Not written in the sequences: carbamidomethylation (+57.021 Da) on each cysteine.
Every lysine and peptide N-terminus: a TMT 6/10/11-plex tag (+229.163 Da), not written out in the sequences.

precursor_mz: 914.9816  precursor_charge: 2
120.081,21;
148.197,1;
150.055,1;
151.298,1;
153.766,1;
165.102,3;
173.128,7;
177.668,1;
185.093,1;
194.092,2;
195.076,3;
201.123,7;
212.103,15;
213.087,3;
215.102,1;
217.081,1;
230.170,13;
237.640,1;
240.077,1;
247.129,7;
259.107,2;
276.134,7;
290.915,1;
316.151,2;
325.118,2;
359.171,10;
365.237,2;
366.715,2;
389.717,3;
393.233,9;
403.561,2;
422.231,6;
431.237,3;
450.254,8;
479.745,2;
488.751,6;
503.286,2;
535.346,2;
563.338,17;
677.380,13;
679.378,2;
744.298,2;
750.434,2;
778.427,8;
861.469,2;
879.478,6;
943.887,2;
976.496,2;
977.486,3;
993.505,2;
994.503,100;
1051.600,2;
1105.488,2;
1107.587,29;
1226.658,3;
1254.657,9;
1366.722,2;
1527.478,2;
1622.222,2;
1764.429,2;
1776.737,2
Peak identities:
ion	m/z
Imm-F	120.081
int(TV-CO)	173.128
int(TV)	201.123
int(VD)	215.102
int(TD)	217.081
cleaved tag	230.170
y2	247.129
int(FQ)	276.134
int(TVD)	316.151
a1	365.237
b1	393.233
b2	450.254
a3	535.346
b3	563.338
b4	677.380
a5	750.434
b5	778.427
b6-H2O	861.469
b6	879.478
b7-H2O	976.496
b7	994.503
b8	1107.587
a9	1226.658
b9	1254.657
ID: YGINTTDIFQTVDL
Confidence in the match: 99%
Modified residues: only the fixed ones; Theoretical neutral mass: 1827.9457 Da; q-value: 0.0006; Neutral mass: 1827.949 Da; Order not shown by the fragments: Q10-V12, D13-L14

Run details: In terms of species, the sample is from Homo sapiens. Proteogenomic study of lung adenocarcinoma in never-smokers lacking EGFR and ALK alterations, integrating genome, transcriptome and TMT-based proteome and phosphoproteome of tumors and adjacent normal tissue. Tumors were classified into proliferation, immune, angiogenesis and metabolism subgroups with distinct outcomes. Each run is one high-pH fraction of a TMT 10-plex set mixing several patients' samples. The sample: material: lung tissue; clinical group: never-smoker lung adenocarcinoma without EGFR or ALK alteration; extract: tryptic peptides, high-pH reversed-phase fraction, global proteome; fraction: 12. Enzymatic digestion was performed using trypsin. Spectra were acquired by HCD fragmentation; the instrument was Q Exactive.